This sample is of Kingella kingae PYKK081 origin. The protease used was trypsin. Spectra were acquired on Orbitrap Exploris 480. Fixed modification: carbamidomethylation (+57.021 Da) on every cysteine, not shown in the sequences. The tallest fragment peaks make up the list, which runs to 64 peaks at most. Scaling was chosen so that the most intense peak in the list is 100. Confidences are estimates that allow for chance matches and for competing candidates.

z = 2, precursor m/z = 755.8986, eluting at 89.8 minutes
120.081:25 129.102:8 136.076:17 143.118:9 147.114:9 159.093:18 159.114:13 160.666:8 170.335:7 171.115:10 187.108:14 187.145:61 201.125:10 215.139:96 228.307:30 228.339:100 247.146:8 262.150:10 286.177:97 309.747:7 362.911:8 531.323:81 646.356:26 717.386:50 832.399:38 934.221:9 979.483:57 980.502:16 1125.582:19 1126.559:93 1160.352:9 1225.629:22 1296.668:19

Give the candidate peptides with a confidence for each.
TLAVFFDAN[Deamidated]GLVSR
Certainty: 0.99

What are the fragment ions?
286.177 b3; 215.139 b2; 1126.559 y10; 531.323 y5; 187.145 a2; 979.483 y9; 717.386 y7; 832.399 y8; 646.356 y6; 120.081 Imm-F; 1225.629 y11; 1296.668 y12; 187.108 int VS; 159.114 int VS-CO; 171.115 int AV; 262.150 y2; 143.118 int AV-CO; 247.146 int VF

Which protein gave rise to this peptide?
Outer membrane protein assembly factor BamE (smpA, A0AAX2J703), residues 90 to 103.

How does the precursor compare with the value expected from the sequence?
The calculated m/z is 755.8986, so the error is -0.1 ppm.

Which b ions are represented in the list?
b2 and b3.

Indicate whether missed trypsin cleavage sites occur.
No missed cleavages.